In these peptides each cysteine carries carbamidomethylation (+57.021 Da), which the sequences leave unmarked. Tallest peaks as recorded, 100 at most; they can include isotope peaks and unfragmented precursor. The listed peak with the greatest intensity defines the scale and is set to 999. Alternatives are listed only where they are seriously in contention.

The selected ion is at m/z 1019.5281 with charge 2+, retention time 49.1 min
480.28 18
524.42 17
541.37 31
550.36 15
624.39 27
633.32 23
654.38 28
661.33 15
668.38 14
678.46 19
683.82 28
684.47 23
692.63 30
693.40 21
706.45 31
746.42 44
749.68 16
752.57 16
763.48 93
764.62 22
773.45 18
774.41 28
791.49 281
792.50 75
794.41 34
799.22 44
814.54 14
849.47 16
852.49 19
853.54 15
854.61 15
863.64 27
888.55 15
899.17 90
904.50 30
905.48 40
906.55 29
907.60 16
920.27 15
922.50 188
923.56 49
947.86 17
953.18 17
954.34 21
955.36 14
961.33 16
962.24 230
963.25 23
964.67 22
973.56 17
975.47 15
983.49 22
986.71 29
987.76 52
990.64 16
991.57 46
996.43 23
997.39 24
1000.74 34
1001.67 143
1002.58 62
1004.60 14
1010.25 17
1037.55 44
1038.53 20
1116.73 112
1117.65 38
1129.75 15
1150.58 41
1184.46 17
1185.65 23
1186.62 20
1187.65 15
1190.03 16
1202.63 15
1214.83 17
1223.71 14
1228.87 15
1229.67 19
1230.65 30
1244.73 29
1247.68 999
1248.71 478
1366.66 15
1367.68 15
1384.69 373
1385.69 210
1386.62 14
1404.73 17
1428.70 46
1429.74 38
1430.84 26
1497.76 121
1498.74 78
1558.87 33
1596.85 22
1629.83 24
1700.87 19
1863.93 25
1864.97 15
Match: LQAEVLHPLDQWQAAYR [high]
Modifications: none
Molecular formula: C93H140N26O26
Monoisotopic mass: 2037.0432 Da
Mass error: -0.8 ppm
Matched intensity: 72%
Cleavages seen: 13 of 16
Protein's organism: Chlamydomonas reinhardtii
Residues the ladder does not order: L1-Q2, W12-Q13, A15-Y16
What each peak is: y4 = 480.28 | b5 = 541.37 | y10++ = 624.39 | b6 = 654.38 | a7 = 763.48 | b7-NH3 = 774.41 | b7 = 791.49 | b7 13C = 792.50 | y6 = 794.41 | y14++ = 863.64 | b8 = 888.55 | y15++ = 899.17 | y7-H2O = 904.50 | y7-NH3 = 905.48 | y7-NH3 13C = 906.55 | y7 = 922.50 | y7 13C = 923.56 | b9 = 1001.67 | b9 13C = 1002.58 | y8 = 1037.55 | y8 13C = 1038.53 | b10 = 1116.73 | b10 13C = 1117.65 | y9 = 1150.58 | y10-NH3 = 1230.65 | b11 = 1244.73 | y10 = 1247.68 | y10 13C = 1248.71 | y11 = 1384.69 | y11 13C = 1385.69 | y12 = 1497.76 | y12 13C = 1498.74 | b13 = 1558.87 | y13 = 1596.85 | b14 = 1629.83 | b16 = 1863.93 | b16 13C = 1864.97

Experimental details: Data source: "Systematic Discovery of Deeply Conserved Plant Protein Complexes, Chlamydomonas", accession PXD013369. Sampled organism(s): Chlamydomonas reinhardtii. The sample: run type: fraction series; material: whole cells; fraction: 50. The proteins underwent trypsin digestion. MS2 fragmentation method: CID. Fragment masses are of low resolution, good to about 0.5 m/z.